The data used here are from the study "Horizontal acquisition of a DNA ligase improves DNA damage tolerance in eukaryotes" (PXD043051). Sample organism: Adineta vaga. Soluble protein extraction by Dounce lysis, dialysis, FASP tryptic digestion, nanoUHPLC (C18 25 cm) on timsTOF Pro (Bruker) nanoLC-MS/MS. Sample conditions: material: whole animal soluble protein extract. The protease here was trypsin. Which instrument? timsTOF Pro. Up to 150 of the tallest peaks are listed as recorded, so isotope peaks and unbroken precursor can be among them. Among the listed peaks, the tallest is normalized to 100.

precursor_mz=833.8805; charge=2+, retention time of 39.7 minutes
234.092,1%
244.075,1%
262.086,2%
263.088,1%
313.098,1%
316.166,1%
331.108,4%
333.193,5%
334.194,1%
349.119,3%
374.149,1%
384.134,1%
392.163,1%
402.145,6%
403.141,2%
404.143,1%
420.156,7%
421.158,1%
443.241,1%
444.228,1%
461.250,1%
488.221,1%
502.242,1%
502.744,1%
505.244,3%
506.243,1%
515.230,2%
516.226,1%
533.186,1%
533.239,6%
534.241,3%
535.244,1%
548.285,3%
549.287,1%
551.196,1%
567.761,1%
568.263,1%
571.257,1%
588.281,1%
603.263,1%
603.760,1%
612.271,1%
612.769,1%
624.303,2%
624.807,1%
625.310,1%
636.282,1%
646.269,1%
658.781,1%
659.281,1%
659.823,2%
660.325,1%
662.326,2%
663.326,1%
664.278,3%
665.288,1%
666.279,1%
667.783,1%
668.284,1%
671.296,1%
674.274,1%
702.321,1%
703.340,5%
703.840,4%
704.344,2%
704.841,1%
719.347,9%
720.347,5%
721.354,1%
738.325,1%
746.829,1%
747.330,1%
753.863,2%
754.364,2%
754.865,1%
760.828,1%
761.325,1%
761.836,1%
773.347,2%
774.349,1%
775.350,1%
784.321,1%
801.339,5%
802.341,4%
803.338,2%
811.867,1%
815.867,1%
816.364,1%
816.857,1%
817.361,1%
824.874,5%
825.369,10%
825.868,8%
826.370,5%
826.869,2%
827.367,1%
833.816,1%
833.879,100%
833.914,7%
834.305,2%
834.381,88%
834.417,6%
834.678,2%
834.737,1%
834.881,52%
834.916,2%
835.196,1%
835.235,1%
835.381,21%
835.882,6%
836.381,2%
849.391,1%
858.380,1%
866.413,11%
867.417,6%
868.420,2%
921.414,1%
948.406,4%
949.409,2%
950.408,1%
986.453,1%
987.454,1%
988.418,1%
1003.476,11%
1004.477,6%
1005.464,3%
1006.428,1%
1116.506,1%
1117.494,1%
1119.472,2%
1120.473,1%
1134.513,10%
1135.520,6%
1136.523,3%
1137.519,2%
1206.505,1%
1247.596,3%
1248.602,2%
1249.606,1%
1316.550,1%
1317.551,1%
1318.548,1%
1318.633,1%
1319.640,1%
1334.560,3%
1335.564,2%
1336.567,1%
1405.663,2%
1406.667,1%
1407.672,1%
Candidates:
1. C(+57.02)TSAIMHFGNSQWK [99%]
Modifications: carbamidomethylation on C1; Molecular formula: C72H107N21O21S2; Calculated mass: 1665.7392 Da; Mass error: +4.4 ppm; Explained intensity: 76%; Cleavages seen: 13 of 13; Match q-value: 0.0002
Peak identities: a2 at 234.09, b2-H2O at 244.08, b2 at 262.09, b2 M+1 at 263.09, y2-NH3 at 316.17, b3-H2O at 331.11, y2 at 333.19, y2 M+1 at 334.19, b3 at 349.12, b7-H2O²⁺ at 392.16, b4-H2O at 402.15, b4 at 420.16, b4 M+1 at 421.16, y3-H2O at 443.24, y3-NH3 at 444.23, y3 at 461.25, y8²⁺ at 502.24, y8²⁺ M+1 at 502.74, a5 at 505.24, a5 M+1 at 506.24, b5-H2O at 515.23, b5 at 533.24, b5 M+1 at 534.24, b5 M+2 at 535.24, y4 at 548.29, y4 M+1 at 549.29, y9²⁺ at 567.76, y9²⁺ M+1 at 568.26, y10²⁺ at 624.30, y10²⁺ M+1 at 624.81, y10²⁺ M+2 at 625.31, a6 at 636.28, b6-H2O at 646.27, b12-H2O²⁺ at 658.78, b12-H2O²⁺ M+1 at 659.28, y11²⁺ at 659.82, y11²⁺ M+1 at 660.33, y5 at 662.33, y5 M+1 at 663.33, b6 at 664.28, b12²⁺ at 667.78, b12²⁺ M+1 at 668.28, y6-NH3 at 702.32, y12²⁺ at 703.34, y12²⁺ M+1 at 703.84, y12²⁺ M+2 at 704.34, y12²⁺ M+3 at 704.84, y6 at 719.35, y6 M+1 at 720.35, y6 M+2 at 721.35, y13²⁺ at 753.86, y13²⁺ M+1 at 754.36, y13²⁺ M+2 at 754.87, b13²⁺ at 760.83, b13²⁺ M+1 at 761.33, a7 at 773.35, a7 M+1 at 774.35, a7 M+2 at 775.35, b7 at 801.34, b7 M+1 at 802.34, b7 M+2 at 803.34, p-H2O²⁺ at 824.87, p-NH3²⁺ at 825.37, p-NH3²⁺ M+1 at 825.87, p-NH3²⁺ M+2 at 826.37, p-NH3²⁺ M+3 at 826.87, p²⁺ at 833.88, p²⁺ M+1 at 834.38, y7-NH3 at 849.39, y7 at 866.41, y7 M+1 at 867.42, y7 M+2 at 868.42, b8 at 948.41, b8 M+1 at 949.41, b8 M+2 at 950.41, y8-NH3 at 986.45, y8-NH3 M+1 at 987.45, y8 at 1003.48, y8 M+1 at 1004.48, y9-H2O at 1116.51, y9-NH3 at 1117.49, b10 at 1119.47, b10 M+1 at 1120.47, y9 at 1134.51, y9 M+1 at 1135.52, y9 M+2 at 1136.52, y9 M+3 at 1137.52, b11 at 1206.51, y10 at 1247.60, y10 M+1 at 1248.60, y10 M+2 at 1249.61, b12-H2O at 1316.55, b12-NH3 at 1317.55, b12-NH3 M+1 at 1318.55, y11 at 1318.63, y11 M+1 at 1319.64, b12 at 1334.56, b12 M+1 at 1335.56, b12 M+2 at 1336.57, y12 at 1405.66, y12 M+1 at 1406.67, y12 M+2 at 1407.67